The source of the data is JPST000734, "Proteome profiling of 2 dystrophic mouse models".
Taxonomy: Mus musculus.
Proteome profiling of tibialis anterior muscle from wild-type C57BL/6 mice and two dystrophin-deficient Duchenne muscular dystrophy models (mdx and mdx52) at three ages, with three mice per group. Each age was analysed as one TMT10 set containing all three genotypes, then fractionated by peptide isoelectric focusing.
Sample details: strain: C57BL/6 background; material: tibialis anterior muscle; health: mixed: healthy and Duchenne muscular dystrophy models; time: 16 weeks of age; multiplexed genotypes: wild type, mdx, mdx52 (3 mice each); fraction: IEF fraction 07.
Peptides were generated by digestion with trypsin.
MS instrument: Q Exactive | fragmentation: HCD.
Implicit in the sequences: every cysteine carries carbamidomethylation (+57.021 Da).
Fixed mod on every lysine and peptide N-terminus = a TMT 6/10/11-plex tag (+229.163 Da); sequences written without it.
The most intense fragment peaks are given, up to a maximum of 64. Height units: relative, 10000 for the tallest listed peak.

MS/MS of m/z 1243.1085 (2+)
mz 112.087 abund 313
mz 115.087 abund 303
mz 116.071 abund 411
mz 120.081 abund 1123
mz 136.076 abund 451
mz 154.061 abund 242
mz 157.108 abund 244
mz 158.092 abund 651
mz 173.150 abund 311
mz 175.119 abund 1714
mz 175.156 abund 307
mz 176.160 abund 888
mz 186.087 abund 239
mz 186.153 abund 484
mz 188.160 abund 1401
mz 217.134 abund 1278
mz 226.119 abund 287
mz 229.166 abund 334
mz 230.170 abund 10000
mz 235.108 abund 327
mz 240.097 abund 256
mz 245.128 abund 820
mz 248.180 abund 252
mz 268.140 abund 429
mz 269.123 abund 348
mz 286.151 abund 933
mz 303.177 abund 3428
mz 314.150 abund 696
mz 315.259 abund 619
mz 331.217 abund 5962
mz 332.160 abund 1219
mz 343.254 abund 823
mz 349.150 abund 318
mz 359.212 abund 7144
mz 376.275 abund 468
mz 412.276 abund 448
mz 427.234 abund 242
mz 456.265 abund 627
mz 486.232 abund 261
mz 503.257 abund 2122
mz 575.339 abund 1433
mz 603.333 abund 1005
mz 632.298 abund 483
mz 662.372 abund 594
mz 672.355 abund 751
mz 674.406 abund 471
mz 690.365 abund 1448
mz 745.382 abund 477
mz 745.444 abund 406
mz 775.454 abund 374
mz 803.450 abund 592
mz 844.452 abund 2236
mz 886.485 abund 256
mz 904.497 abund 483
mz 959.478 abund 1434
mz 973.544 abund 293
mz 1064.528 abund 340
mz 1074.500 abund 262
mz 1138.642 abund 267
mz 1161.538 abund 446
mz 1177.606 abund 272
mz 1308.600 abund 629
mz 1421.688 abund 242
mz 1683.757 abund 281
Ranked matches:
1. EPFSLTCLFSDDVLEAEQR | 0.99
Bonds covered: 17 of 18 | Observed mass: 2484.202 Da | Order not shown by the fragments: A16-E17
Explained peaks: 112.087 Imm-R-NH3, 120.081 Imm-F, 157.108 y1-H2O, 158.092 y1-NH3, 175.119 y1, 217.134 PF-CO internal, 230.170 tag ion, 235.108 FS internal, 245.128 PF internal, 286.151 y2-NH3, 303.177 y2, 314.150 PFS-H2O internal, 331.217 a1, 332.160 PFS internal, 359.212 b1, 456.265 b2, 486.232 y4-NH3, 503.257 y4, 575.339 a3, 603.333 b3, 632.298 y5, 662.372 a4, 672.355 b4-H2O, 690.365 b4, 745.382 y6, 775.454 a5, 803.450 b5, 844.452 y7, 886.485 b6-H2O, 904.497 b6, 959.478 y8, 1064.528 b7, 1074.500 y9, 1161.538 y10, 1177.606 b8, 1308.600 y11, 1421.688 y12